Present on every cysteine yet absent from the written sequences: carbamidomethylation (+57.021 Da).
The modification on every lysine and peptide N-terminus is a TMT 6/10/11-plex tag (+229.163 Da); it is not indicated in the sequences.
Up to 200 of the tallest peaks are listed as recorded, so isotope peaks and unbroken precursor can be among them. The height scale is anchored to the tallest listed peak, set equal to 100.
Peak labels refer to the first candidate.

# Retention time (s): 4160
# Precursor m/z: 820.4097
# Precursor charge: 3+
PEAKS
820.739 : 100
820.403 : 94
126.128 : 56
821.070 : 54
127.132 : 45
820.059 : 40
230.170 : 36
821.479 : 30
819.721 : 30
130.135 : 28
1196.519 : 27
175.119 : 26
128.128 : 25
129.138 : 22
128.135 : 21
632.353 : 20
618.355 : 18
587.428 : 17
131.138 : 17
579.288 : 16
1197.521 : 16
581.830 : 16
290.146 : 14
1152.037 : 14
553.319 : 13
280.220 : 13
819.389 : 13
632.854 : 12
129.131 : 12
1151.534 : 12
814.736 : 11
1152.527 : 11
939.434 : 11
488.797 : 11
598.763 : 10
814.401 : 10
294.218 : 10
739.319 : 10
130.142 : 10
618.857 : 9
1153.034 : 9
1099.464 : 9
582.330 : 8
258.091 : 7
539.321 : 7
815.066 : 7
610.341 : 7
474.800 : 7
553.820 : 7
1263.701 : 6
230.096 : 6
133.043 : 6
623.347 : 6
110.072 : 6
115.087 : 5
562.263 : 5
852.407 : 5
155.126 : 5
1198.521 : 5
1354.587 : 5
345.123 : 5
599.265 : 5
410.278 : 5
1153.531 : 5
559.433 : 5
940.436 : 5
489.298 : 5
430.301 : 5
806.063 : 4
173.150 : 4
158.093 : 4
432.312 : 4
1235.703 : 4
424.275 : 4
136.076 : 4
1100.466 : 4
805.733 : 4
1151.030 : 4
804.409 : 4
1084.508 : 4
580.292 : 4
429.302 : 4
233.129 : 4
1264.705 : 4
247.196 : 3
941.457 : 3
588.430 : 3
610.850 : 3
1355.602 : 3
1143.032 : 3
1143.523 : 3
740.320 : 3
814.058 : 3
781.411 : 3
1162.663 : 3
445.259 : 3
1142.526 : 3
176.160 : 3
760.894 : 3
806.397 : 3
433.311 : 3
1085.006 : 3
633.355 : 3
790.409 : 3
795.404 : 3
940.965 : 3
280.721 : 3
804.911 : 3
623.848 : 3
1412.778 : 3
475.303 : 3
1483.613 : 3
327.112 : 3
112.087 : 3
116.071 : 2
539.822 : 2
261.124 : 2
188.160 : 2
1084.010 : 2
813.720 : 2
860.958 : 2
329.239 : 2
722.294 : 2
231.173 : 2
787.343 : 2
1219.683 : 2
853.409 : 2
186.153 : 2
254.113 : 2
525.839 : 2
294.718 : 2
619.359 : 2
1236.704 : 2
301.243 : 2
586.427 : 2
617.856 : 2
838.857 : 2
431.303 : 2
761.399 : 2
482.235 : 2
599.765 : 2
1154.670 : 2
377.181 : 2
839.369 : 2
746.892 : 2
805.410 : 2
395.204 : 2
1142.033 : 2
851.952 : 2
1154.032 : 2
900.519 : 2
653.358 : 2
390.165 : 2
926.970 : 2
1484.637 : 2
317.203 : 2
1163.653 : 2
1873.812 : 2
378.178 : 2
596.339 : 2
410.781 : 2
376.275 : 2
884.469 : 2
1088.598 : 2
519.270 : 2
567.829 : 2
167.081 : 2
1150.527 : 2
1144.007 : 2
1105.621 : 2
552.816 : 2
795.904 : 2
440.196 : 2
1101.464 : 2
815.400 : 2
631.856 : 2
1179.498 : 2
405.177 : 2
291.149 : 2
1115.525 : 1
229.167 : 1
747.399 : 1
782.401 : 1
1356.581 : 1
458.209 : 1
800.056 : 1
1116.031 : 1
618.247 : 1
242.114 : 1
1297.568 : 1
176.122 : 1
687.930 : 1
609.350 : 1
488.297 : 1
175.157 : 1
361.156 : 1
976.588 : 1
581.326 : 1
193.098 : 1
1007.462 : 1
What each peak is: 175.119 (y1 +R), 395.204 (y3 +GY), 482.235 (y4 +S), 579.288 (y5 +P), 290.146 (y5^2), 739.319 (y6 +C), 852.407 (y7 +L), 939.434 (y8 +S), 1099.464 (y9 +C), 1196.519 (y10 +P), 598.763 (y10^2), 1297.568 (y11 +T), 1354.587 (y12 +G), 587.428 (b1 +K), 294.218 (b1^2), 424.275 (b3^2 +PY), 976.588 (b4 +E), 488.797 (b4^2), 1105.621 (b5 +E), 553.319 (b5^2), 581.830 (b6^2 +G), 1263.701 (b7 +T), 632.353 (b7^2), 760.894 (b9^2 +PC), 804.409 (b10^2 +S), 860.958 (b11^2 +L), 940.965 (b12^2 +C), 158.093 (y1-NH3), 378.178 (y3-NH3), 562.263 (y5-NH3), 722.294 (y6-NH3), 361.156 (y6-H2O^2), 1179.498 (y10-NH3), 1088.598 (b5-NH3), 623.347 (b7-H2O^2), 795.404 (b10-H2O^2), 851.952 (b11-H2O^2), 559.433 (a1), 1235.703 (a7), 814.401 (p-H2O^3), 820.403 (p^3), 230.096 (internal PC-CO), 233.129 (internal PY-CO), 242.114 (internal PSG), 258.091 (internal PC), 261.124 (internal PY), 327.112 (internal PCS-H2O), 345.123 (internal PCS), 390.165 (internal PYE), 405.177 (internal PSGY), 458.209 (internal PCSL), 112.087 (Imm-R-NH3), 133.043 (Imm-C(cam)), 136.076 (Imm-Y), 230.170 (intact tag), 126.128 (tag reporter), 127.132 (tag reporter), 128.128 (tag reporter), 128.135 (tag reporter), 129.131 (tag reporter), 129.138 (tag reporter), 130.135 (tag reporter), 130.142 (tag reporter), 131.138 (tag reporter), 176.122 (y1 M+1), 231.173 (intact tag M+1), 294.718 (b1^2 M+1), 489.298 (b4^2 M+1), 553.820 (b5^2 M+1), 580.292 (y5 M+1), 582.330 (b6^2 M+1), 588.430 (b1 M+1), 599.265 (y10^2 M+1), 599.765 (y10^2 M+2), 623.848 (b7-H2O^2 M+1), 632.854 (b7^2 M+1), 633.355 (b7^2 M+2), 740.320 (y6 M+1), 761.399 (b9^2 M+1), 795.904 (b10-H2O^2 M+1), 804.911 (b10^2 M+1), 805.410 (b10^2 M+2), 814.736 (p-H2O^3 M+1), 815.066 (p-H2O^3 M+2), 815.400 (p-H2O^3 M+3), 820.739 (p^3 M+1), 821.070 (p^3 M+2), 853.409 (y7 M+1), 940.436 (y8 M+1), 1100.466 (y9 M+1), 1101.464 (y9 M+2), 1197.521 (y10 M+1), 1198.521 (y10 M+2), 1236.704 (a7 M+1), 1264.705 (b7 M+1)
Likeliest peptide: KPYEEGTPCSLCPSGYR (99%)
Monoisotopic mass: 2458.2027 Da
Precursor error: +1.9 ppm
Explained intensity: 69%
Cleavages seen: 14 of 16

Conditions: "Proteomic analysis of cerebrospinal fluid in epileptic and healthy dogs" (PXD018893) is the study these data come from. Sample organism: Canis lupus familiaris. CSF proteins (35 µg) reduced, alkylated, acetone-precipitated, trypsin-digested, TMT sixplex labelled with pooled internal standard; nanoLC on 50 cm PepMap C18, 120 min gradient, Q Exactive Plus positive mode DDA Top8 with HCD. Conditions of this sample: material: cerebrospinal fluid. Cleavage enzyme: trypsin. The experiment used Q Exactive Plus as its mass spectrometer.